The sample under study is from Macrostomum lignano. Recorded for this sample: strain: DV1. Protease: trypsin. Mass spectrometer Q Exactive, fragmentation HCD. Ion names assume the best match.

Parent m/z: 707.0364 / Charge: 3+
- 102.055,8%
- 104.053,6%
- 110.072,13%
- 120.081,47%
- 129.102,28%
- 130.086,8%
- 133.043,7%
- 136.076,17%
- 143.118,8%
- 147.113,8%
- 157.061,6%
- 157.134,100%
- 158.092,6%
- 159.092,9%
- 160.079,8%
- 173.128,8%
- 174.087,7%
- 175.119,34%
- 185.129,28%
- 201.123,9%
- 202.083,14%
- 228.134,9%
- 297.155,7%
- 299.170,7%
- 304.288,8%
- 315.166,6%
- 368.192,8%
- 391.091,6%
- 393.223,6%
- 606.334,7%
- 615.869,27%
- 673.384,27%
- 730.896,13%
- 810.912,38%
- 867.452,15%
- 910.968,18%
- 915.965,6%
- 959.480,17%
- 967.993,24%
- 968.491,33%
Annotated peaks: 175.119 y(1), 393.223 y(3), 606.334 y(5), 615.869 y(10)^2+, 673.384 y(11)^2+, 730.896 y(12)^2+, 810.912 y(13)^2+, 867.452 y(14)^2+, 910.968 y(15)^2+, 967.993 y(16)^2+, 185.129 b(2), 299.170 b(3), 158.092 y(1)-NH3, 959.480 y(16)-NH3^2+, 368.192 b(4)-H2O, 157.134 a(2), 173.128 int SL-CO, 174.087 int NS-CO, 201.123 int SL, 202.083 int NS, 228.134 int LN, 297.155 int LNS-H2O, 315.166 int LNS, 391.091 int C(+57.02)DD, 102.055 E immonium, 120.081 F immonium, 133.043 C(cam) immonium, 968.491 y(16)^2+ isotope
Potential peptides:
1) ALNSLC(+57.02)DDLLRELNVAFR | 0.99
PTMs: carbamidomethylation on C6; Calculated mass: 2118.0892 Da; Measured neutral mass: 2118.087 Da